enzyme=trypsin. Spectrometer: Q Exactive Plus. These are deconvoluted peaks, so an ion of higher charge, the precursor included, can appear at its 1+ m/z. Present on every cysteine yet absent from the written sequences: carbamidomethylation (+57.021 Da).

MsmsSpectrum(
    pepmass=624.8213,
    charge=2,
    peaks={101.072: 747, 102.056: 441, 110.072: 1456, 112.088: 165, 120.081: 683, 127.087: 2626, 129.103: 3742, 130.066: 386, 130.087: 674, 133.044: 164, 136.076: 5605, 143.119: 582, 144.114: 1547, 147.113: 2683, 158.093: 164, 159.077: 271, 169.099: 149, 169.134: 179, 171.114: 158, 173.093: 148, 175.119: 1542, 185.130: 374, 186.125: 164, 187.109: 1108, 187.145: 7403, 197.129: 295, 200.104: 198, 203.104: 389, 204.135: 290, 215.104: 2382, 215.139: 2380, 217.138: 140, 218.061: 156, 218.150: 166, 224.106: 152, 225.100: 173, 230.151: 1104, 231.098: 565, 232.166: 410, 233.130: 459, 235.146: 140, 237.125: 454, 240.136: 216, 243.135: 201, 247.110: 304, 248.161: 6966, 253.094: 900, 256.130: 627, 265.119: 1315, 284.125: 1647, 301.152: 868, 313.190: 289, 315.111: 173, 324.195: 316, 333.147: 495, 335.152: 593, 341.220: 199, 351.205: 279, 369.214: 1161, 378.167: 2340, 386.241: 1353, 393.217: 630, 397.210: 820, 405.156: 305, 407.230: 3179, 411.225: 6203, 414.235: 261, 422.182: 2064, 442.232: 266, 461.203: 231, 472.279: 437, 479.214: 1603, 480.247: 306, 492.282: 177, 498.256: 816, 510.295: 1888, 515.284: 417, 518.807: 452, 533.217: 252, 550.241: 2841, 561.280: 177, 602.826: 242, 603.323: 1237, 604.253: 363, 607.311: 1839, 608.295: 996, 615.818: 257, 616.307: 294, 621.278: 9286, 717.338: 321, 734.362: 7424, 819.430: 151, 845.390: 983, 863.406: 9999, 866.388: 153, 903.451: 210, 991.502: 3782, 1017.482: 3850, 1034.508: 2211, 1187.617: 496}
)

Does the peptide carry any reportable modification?
Yes, record carbamylation on K3.

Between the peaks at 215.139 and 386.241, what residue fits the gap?
Subtraction gives 171.102, which matches the residue mass of lysine (K) with carbamylation (171.101).

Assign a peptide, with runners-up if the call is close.
  TLK(carb)EIAQSCR 90%

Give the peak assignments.
101.072 = Q immonium, 102.056 = E immonium, 112.088 = R-17 immonium, 133.044 = C(cam) immonium, 158.093 = y_1-17, 175.119 = y_1, 185.130 = int(IA), 187.145 = a_2, 197.129 = b_2-18, 200.104 = int(AQ), 215.139 = b_2, 243.135 = int(EI), 301.152 = int(K(carb)E), 313.190 = int(IAQ), 335.152 = y_2, 369.214 = b_3-17, 386.241 = b_3, 405.156 = y_3-17, 414.235 = b_7^2+, 422.182 = y_3, 442.232 = int(EIAQ), 498.256 = b_4-17, 515.284 = b_4, 533.217 = y_4-17, 550.241 = y_4, 604.253 = y_5-17, 615.818 = parent-18^2+, 616.307 = parent-17^2+, 621.278 = y_5, 717.338 = y_6-17, 734.362 = y_6, 845.390 = y_7-18, 863.406 = y_7, 1017.482 = y_8-17, 1034.508 = y_8

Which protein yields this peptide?
Glutamate--tRNA ligase (gltX, A0A7H8UFD4), residues 353 to 362.

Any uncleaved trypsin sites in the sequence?
There are none.